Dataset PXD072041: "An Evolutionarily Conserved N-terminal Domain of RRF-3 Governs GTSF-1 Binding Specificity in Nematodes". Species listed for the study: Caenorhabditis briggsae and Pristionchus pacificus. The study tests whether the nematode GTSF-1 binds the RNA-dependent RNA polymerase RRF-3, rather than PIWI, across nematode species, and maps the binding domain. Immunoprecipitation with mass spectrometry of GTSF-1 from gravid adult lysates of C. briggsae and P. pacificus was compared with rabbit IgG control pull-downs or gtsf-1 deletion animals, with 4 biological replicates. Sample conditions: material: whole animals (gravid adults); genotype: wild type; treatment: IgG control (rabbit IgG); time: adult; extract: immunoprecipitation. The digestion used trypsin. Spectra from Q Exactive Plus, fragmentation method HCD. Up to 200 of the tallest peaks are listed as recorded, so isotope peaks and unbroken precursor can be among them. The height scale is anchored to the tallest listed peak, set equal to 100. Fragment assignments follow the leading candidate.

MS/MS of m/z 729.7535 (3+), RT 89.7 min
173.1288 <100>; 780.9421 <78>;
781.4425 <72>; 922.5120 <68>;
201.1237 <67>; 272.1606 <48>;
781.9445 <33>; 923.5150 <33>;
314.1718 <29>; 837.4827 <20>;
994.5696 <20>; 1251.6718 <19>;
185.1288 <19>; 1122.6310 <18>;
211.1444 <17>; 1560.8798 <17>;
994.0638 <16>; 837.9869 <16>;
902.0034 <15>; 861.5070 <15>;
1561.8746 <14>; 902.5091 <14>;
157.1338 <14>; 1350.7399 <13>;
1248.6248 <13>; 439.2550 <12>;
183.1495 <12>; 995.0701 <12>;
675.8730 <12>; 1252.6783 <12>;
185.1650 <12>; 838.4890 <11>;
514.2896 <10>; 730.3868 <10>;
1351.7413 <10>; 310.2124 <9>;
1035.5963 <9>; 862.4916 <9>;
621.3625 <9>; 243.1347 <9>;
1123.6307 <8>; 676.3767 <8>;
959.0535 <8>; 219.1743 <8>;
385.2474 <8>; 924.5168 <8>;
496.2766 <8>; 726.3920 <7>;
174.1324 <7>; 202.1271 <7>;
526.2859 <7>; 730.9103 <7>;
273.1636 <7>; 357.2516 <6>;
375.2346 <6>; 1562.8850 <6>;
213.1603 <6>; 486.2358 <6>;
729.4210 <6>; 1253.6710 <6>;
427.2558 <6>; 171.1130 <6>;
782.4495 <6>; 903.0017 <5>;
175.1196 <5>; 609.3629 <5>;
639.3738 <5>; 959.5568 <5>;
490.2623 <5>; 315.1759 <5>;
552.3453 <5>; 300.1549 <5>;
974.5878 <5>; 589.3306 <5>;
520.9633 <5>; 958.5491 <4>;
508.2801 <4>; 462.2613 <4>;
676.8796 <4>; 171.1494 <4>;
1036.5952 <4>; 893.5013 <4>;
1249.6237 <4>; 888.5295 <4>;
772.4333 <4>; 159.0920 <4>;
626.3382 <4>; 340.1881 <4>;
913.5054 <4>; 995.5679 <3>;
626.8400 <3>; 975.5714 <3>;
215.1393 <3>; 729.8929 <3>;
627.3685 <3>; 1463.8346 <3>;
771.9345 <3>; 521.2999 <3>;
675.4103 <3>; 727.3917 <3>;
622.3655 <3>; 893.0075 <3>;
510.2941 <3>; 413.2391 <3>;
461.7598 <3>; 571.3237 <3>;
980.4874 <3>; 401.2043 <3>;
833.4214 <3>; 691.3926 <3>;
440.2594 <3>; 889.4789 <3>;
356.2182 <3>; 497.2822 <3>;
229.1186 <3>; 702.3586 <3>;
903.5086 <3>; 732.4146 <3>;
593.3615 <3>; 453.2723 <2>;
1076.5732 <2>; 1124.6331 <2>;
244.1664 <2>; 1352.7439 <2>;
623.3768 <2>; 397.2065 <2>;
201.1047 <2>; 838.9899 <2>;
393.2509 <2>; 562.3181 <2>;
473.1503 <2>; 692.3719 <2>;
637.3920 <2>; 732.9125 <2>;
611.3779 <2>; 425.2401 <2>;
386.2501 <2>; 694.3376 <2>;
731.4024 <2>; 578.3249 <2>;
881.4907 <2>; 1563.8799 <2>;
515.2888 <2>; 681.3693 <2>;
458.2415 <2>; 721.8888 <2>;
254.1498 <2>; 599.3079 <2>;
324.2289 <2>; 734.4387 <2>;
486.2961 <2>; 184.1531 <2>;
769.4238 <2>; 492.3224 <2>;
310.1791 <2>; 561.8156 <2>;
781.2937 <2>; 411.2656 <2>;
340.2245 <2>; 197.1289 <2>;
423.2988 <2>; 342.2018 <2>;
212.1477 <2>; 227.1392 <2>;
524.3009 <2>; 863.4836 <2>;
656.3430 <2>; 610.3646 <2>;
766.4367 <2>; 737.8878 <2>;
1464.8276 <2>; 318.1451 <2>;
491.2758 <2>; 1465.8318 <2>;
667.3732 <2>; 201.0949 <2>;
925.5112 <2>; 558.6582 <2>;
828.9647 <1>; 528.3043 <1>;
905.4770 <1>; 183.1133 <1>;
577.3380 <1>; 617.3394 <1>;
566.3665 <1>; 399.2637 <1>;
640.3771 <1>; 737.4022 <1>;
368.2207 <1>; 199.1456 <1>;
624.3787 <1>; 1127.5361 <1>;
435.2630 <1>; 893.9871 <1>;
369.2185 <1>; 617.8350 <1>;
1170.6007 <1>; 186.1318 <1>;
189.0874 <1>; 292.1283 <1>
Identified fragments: y1 (175.12), y3 (375.23), y4 (490.26), y5 (589.33), y6 (726.39), y8 (922.51), y8++ (461.76), y9 (1035.60), y10 (1122.63), y10++ (561.82), y11 (1251.67), y11++ (626.34), y12 (1350.74), y12++ (675.87), y13 (1463.83), y13++ (732.41), y14 (1560.88), y14++ (780.94), y15++ (837.48), y16++ (902.00), y17++ (958.55), y18++ (994.06), b2 (201.12), b3 (272.16), b4 (385.25), b5 (514.29), b6 (627.37), y5-H2O (571.32), y8-NH3 (905.48), y11-H2O++ (617.34), y14-H2O++ (771.93), y14-NH3++ (772.43), y15-NH3++ (828.96), y16-H2O++ (893.01), y16-NH3++ (893.50), b2-H2O (183.11), b3-H2O (254.15), b5-H2O (496.28), b6-H2O (609.36), a2 (173.13), a3 (244.17), a4 (357.25), a5 (486.30), internal AI-CO (157.13), internal VA (171.11), internal LP-CO (183.15), internal AI (185.13), internal IV-CO (185.17), internal PV (197.13), internal LP (211.14), internal IV (213.16), internal IE-CO (215.14), internal VE (229.12), internal IE (243.13), internal PIV (310.21), internal AIE (314.17), internal LPI (324.23), internal ELP (340.19), internal IVE (342.20), internal IEL (356.22), internal VAIE (413.24), internal LPIV (423.30), internal AIEL (427.26), internal PIVE (439.26), internal IELP (453.27), internal PIVES (526.29), internal PIVESL (639.37), a2 13C (174.13), internal LP-CO 13C (184.15), internal AI 13C (186.13), b2 13C (202.13), internal LP 13C (212.15), b3 13C (273.16), internal AIE 13C (315.18), b4 13C (386.25), internal PIVE 13C (440.26), b5-H2O 13C (497.28), b5 13C (515.29), y10++ 13C (562.32), b6-H2O 13C (610.36), y11++ 13C (626.84), internal PIVESL 13C (640.38), y12++ 13C (676.38), y12++ 13C2 (676.88), y6 13C (727.39), y13++ 13C (732.91), y14++ 13C (781.44), y14++ 13C2 (781.94), y14++ 13C3 (782.45), y15++ 13C (837.99), y15++ 13C2 (838.49), y15++ 13C3 (838.99), y16++ 13C (902.51), y8 13C (923.52), y8 13C2 (924.52), y17++ 13C (959.05), y17++ 13C2 (959.56), y18++ 13C (994.57), y18++ 13C2 (995.07), y18++ 13C3 (995.57), y9 13C (1036.60), y10 13C (1123.63), y10 13C2 (1124.63), y11 13C (1252.68), y11 13C2 (1253.67), y12 13C (1351.74), y12 13C2 (1352.74), y13 13C (1464.83), y13 13C2 (1465.83), y14 13C (1561.87), y14 13C2 (1562.89), y14 13C3 (1563.88)
Sequence: TVAIELPIVESLPVHVDTVR
Estimated probability: 0.99
Elemental formula: C99H167N25O30 | Theoretical neutral mass: 2186.2311 Da | Bond coverage: 16 of 19